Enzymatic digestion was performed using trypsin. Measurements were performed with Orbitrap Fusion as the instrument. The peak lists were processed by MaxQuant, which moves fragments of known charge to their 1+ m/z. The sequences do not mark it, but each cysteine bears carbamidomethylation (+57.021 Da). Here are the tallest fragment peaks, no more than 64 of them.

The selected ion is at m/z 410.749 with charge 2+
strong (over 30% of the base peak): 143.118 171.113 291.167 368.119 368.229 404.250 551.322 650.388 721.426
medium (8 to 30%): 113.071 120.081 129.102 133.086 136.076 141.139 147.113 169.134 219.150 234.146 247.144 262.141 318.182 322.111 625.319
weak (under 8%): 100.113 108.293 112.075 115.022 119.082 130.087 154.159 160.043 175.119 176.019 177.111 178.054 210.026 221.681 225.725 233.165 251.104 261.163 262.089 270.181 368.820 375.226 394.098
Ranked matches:
1) VAVFLGSK, probability 0.99
PTMs: none
Intensity explained: 61%
Bond coverage: 7 of 7
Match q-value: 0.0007
Order taken from the database: none
Assignments:
- 147.113: y1 +K
- 234.146: y2 +S
- 291.167: y3 +G
- 404.250: y4 +L
- 551.322: y5 +F
- 650.388: y6 +V
- 721.426: y7 +A
- 171.113: b2 +VA
- 270.181: b3 +V
- 129.102: y1-H2O
- 130.087: y1-NH3
- 143.118: a2
- 219.150: int VF-CO
- 233.165: int FL-CO
- 247.144: int VF
- 261.163: int FL
- 318.182: int AVF
- 120.081: Imm-F